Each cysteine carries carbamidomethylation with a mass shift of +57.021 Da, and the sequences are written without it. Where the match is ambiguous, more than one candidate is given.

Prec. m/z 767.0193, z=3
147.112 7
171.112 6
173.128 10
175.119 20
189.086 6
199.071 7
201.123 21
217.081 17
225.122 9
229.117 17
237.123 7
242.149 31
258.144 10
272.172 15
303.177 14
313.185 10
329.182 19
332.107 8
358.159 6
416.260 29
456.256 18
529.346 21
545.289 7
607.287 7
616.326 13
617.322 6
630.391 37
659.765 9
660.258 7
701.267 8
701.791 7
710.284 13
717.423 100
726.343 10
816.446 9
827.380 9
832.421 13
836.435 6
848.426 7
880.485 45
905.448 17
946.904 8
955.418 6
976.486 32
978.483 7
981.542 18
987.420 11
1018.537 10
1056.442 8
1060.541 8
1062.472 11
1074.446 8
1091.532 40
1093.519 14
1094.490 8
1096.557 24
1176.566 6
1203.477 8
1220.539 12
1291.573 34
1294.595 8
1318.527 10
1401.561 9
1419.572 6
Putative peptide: LGTTTHDTCSEDTYSTLLQR - very strong, 99%
Mods: only the fixed ones | Molecular formula: C94H151N27O38S | Calculated mass: 2298.0434 Da | Precursor mass error: -3.2 ppm | Protein: Protein FAM193A (FAM193A, P78312) | Protein's organism: Homo sapiens
Fragment assignments:
171.112: b2
175.119: y1
189.086: ST internal
199.071: DT-H2O internal
217.081: DT internal
242.149: LQ internal
303.177: y2
332.107: SED internal
416.260: y3
529.346: y4
630.391: y5
659.765: b12++
710.284: b13++
717.423: y6
726.343: b7
827.380: b8
880.485: y7
955.418: y16-NH3++
981.542: y8
987.420: b9
1056.442: b10-H2O
1074.446: b10
1096.557: y9
1203.477: b11
1318.527: b12
1401.561: b13-H2O
1419.572: b13

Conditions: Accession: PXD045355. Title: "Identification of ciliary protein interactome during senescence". Organism(s): Homo sapiens. The sample: strain: RPTEC/TERT1; material: renal proximal tubular epithelial cells; genotype: APEX2 only; extract: streptavidin enrichment of biotinylated proteins. Proteins were subjected to digestion with trypsin. For these measurements the instrument was Q Exactive.